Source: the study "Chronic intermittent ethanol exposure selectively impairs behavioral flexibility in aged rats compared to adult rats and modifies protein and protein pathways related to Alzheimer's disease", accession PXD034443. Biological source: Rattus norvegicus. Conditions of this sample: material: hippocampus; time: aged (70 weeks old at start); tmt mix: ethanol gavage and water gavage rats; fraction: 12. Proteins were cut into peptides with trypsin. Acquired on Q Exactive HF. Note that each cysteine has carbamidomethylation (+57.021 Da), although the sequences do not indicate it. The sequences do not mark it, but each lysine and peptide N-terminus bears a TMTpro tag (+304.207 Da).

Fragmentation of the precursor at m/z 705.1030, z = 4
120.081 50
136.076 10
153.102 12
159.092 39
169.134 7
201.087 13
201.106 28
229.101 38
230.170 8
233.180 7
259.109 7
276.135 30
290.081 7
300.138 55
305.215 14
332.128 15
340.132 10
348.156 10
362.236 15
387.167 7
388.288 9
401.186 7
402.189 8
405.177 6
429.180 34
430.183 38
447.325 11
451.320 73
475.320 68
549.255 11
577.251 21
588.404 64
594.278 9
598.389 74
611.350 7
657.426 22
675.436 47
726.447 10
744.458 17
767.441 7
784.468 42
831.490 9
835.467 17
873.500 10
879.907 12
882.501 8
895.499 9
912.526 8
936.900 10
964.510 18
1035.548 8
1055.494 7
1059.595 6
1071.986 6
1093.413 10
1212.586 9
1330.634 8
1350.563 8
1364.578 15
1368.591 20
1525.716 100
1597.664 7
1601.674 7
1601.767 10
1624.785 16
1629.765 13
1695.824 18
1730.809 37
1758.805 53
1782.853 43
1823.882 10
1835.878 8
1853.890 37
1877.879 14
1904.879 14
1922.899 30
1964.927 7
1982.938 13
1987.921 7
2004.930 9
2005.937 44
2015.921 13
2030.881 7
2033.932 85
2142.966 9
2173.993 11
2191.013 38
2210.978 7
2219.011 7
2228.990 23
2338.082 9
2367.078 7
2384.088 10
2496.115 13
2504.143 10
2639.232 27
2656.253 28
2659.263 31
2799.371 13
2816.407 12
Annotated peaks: 120.081 (Imm-F), 159.092 (Imm-W), 201.087 (EA internal), 201.106 (PM-28 internal), 229.101 (PM internal), 276.135 (FQ internal), 290.081 (CE internal), 300.138 (PMA internal), 305.215 (tag ion), 362.236 (b1), 447.325 (a2), 451.320 (y1), 475.320 (b2), 588.404 (b3), 598.389 (y2), 657.426 (b4-18), 675.436 (b4), 767.441 (y3-17), 784.468 (y3), 835.467 (b5), 895.499 (y4-17), 912.526 (y4), 964.510 (b6), 1035.548 (b7), 1059.595 (y5), 1071.986 (y15(2+)), 1525.716 (y9), 1624.785 (y10), 1695.824 (y11), 1730.809 (a14), 1758.805 (b14), 1782.853 (y12), 1835.878 (y13-18), 1853.890 (y13), 1964.927 (y14-18), 1982.938 (y14), 2005.937 (a16), 2015.921 (b16-18), 2033.932 (b16), 2142.966 (y15), 2367.078 (b18)
Potential peptides: {"GILSCEASAVPMAEFQWFK and a calcium ion in place of two protons (+37.947 Da), position not fixed by the fragments": "90%"}
Species: Rattus norvegicus
Precursor neutral mass: 2816.383 Da